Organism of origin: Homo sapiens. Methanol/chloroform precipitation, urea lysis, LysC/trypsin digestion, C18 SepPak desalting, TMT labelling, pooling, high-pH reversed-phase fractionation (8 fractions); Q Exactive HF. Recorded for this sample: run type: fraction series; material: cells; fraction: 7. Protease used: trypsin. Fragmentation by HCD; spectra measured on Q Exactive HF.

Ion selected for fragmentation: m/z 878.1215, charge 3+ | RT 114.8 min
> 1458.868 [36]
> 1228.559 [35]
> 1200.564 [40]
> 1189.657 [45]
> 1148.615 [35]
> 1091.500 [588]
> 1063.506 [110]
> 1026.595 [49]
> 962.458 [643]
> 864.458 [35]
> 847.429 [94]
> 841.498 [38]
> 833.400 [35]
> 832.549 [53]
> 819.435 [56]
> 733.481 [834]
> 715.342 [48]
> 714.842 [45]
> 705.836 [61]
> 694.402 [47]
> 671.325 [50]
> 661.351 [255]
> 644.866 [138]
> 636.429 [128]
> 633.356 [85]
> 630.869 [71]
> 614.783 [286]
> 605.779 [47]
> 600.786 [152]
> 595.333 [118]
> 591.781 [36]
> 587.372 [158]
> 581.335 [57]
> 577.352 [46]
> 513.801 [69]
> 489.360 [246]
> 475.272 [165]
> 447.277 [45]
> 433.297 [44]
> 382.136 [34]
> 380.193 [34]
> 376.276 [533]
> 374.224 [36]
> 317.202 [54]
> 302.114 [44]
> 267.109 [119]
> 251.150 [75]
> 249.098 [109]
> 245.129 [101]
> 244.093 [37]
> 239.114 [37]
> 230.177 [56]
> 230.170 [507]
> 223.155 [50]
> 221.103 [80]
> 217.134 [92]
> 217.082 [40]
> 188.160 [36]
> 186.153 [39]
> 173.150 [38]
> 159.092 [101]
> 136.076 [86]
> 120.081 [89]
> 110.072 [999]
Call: (tmt)-SGTWWDEHLSEENVPFIK(tmt) - 99%
Formula: C116[13C]8H180N26[15N]2O35
Error: +2.0 ppm
Matched intensity: 82%
From protein: Large ribosomal subunit protein uL3m (MRPL3, P09001)
Protein's organism: Homo sapiens
Residues whose order the peaks leave open: E11-N13
Peaks accounted for:
110.072 Imm-H
120.081 Imm-F
159.092 Imm-W
217.082 int(SE)
217.134 int(PF-CO)
223.155 int(HL-CO)
230.170 tag ion
239.114 int(EH-CO)
244.093 int(EN)
245.129 int(PF)
249.098 int(EH-H2O)
251.150 int(HL)
267.109 int(EH)
302.114 int(WD)
317.202 b1
374.224 b2
376.276 y1
380.193 int(EHL)
382.136 int(DEH)
447.277 a3
475.272 b3
489.360 y2
605.779 b8-H2O^2
614.783 b8^2
633.356 a4
636.429 y3
661.351 b4
671.325 b9^2
705.836 b10-H2O^2
714.842 b10^2
715.342 b10^2 iso1
733.481 y4
819.435 a5
832.549 y5
847.429 b5
962.458 b6
1063.506 a7
1091.500 b7
1200.564 a8
1228.559 b8
Looks chimeric with: (tmt)-FRLPPGEYVVVPSTFEPNK(tmt) (3+, m/z 878.83): y3 587.372, b7 1026.595, y8 1148.615, b8 1189.657